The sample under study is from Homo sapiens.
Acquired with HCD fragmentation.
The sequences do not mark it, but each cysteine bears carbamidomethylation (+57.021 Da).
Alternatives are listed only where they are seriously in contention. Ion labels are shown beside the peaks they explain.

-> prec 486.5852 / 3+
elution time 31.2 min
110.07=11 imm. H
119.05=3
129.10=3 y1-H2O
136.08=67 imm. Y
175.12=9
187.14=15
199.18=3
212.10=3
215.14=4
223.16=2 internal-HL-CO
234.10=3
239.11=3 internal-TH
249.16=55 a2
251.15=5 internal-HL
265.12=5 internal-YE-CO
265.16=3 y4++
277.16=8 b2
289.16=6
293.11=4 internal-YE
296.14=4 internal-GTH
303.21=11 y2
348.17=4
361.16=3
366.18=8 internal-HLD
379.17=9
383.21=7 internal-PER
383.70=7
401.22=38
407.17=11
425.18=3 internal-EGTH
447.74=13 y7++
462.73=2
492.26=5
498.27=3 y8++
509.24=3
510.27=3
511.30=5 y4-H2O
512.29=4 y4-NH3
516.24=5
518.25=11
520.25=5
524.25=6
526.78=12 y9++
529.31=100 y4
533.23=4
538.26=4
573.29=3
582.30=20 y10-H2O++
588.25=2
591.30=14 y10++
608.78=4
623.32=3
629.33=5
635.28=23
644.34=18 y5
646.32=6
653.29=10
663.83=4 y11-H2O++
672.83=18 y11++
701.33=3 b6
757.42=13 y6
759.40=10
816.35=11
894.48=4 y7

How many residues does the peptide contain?
12 residues in total.

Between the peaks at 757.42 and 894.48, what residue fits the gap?
The match is histidine (H): gap 137.06, residue mass 137.06.

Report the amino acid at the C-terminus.
Lysine (K)

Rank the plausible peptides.
LYEGTHLDPERK (0.99)

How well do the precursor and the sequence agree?
The deviation from the calculated m/z of 486.5843 is +1.9 ppm.

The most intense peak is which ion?
The identity of the m/z 529.31 peak is y4: the last 4 residues (PERK), charge 1+.

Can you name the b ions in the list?
b2 and b6.

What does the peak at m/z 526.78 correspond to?
m/z 526.78 is assigned as y9++, that is, the last 9 residues (GTHLDPERK), charge 2+.